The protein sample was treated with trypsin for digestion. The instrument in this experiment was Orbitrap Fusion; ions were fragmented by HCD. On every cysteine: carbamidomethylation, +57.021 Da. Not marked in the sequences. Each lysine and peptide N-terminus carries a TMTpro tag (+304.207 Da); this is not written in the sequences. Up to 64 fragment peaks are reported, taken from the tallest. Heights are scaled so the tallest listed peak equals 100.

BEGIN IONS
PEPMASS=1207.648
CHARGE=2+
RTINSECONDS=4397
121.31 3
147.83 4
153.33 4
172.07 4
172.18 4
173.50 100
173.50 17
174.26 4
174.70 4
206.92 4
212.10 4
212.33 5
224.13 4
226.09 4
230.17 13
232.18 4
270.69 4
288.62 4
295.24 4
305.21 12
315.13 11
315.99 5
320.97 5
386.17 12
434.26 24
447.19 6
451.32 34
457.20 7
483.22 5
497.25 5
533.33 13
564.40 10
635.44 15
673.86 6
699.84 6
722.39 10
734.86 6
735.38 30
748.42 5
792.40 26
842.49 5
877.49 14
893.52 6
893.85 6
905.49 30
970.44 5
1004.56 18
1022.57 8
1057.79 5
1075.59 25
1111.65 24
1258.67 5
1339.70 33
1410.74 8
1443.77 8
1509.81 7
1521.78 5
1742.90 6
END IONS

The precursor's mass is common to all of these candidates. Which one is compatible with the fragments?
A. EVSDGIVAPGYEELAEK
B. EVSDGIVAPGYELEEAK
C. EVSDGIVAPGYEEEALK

Candidate C.

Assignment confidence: 99%
Assigned peaks: y1 at 451.32, y9 at 1339.70, b4 at 735.38, b6 at 905.49, b5 at 792.40, b8 at 1075.59, b1 at 434.26, b7 at 1004.56, y3 at 635.44, a6 at 877.49, b2 at 533.33, whole tag at 305.21, y2 at 564.40, y6 at 1022.57, y10 at 1410.74, y11 at 1509.81, int. PGYE at 447.19, y5 at 893.52, b12 at 1521.78